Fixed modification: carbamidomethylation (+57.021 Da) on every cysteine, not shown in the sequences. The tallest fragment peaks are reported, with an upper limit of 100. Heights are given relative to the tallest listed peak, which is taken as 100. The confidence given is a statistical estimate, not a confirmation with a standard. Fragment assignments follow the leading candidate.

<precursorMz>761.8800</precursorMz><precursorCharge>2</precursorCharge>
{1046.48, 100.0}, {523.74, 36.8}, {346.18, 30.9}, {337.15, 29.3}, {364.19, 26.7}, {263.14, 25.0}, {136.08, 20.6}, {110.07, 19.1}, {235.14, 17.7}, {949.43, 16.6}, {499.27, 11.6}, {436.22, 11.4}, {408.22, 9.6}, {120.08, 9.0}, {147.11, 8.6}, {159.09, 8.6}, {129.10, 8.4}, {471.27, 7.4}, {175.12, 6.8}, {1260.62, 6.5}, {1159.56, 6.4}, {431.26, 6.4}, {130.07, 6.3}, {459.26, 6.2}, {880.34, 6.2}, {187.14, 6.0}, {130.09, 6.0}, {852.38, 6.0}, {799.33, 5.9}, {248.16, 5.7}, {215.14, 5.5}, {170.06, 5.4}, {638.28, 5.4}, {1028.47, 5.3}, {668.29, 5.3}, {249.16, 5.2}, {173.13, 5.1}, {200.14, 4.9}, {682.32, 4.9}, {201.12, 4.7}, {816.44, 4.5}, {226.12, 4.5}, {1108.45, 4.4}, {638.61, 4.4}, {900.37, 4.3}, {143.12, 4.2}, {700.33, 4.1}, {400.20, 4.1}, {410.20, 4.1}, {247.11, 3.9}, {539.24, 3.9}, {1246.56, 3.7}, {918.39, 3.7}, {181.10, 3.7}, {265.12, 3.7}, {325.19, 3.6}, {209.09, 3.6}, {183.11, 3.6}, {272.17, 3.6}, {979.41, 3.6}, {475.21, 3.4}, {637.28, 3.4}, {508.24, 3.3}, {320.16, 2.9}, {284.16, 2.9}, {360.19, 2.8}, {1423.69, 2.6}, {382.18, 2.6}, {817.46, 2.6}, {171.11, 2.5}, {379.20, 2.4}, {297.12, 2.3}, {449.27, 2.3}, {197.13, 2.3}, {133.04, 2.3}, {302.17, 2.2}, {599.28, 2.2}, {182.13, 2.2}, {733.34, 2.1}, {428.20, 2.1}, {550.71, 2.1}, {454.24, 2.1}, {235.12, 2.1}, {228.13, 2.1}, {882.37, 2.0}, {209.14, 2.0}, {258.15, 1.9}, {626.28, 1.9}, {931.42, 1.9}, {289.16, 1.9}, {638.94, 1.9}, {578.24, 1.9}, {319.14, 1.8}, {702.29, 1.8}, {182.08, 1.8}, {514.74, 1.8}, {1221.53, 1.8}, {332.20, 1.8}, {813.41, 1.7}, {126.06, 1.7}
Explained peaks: 147.11 y1; 248.16 y2; 379.20 y3; 508.24 y4; 637.28 y5; 852.38 y7; 949.43 y8; 475.21 y8++; 1046.48 y9; 523.74 y9++; 1159.56 y10; 1260.62 y11; 1423.69 y12; 263.14 b2; 364.19 b3; 129.10 y1-H2O; 130.09 y1-NH3; 931.42 y8-H2O; 1028.47 y9-H2O; 514.74 y9-H2O++; 346.18 b3-H2O; 459.26 b4-H2O; 235.14 a2; 187.14 int. TL-CO; 197.13 int. TL-H2O; 215.14 int. TL; 247.11 int. YT-H2O; 265.12 int. YT; 410.20 int. PPSQ; 668.29 int. PPSQEE; 136.08 imm Y
Plausible peptides:
- VYTLPPSQEEMTK	0.99
Modifications: none; Monoisotopic mass: 1521.7385 Da; Precursor error: +4.6 ppm; Share of listed intensity explained: 55%; Bonds covered: 11 of 12; Protein match: Immunoglobulin heavy constant gamma 4 (IGHG4, P01861); Protein positions: 228-240; Species: Homo sapiens; Measured neutral mass: 1521.745 Da; Residues whose order the peaks leave open: S7-Q8

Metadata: Derived from Homo sapiens. Recorded for this sample: material: serum antibodies; extract: desmoglein affinity-purified (bound) fraction; method: LC-MS/MS, Q Exactive Plus. The data were collected using HCD fragmentation.